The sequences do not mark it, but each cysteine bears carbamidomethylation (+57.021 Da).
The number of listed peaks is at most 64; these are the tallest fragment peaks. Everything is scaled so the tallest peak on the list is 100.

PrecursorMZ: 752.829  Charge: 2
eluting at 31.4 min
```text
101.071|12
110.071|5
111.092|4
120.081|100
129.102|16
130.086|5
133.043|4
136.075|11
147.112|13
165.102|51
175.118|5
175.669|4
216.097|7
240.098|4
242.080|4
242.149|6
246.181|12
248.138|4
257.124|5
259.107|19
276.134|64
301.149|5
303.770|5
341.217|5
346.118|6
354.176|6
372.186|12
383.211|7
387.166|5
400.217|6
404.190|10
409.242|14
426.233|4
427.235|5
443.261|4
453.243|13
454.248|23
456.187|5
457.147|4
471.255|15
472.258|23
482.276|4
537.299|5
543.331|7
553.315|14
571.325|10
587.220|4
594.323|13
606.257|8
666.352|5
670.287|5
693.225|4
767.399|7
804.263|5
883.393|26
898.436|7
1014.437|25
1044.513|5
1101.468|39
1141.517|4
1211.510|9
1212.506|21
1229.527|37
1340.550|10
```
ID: FQQSMECGGAYVK (99%)
Molecular formula: C64H97N17O21S2
Theoretical neutral mass: 1503.6486 Da
Backbone bonds with an ion: 9 of 12
Ion assignments:
101.07 → imm. Q
120.08 → imm. F
129.10 → y1-H2O
130.09 → y1-NH3
133.04 → imm. C(cam)
136.08 → imm. Y
147.11 → y1
216.10 → int. QS
246.18 → y2
248.14 → a2
257.12 → int. QQ
259.11 → b2-NH3
276.13 → b2
346.12 → int. CGGA
387.17 → b3-NH3
404.19 → b3
409.24 → y3
537.30 → y5
594.32 → y6
606.26 → y11-H2O²⁺
670.29 → y12-H2O²⁺
883.39 → y8
1014.44 → y9
1101.47 → y10
1211.51 → y11-H2O
1212.51 → y11-NH3
1229.53 → y11

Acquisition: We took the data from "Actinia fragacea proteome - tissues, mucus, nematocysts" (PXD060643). Sample species: Actinia fragacea. Conditions of this sample: material: nematocysts; extract: SDT buffer protein extract, trypsin digest. Proteins were digested with trypsin. MS used: Q Exactive HF.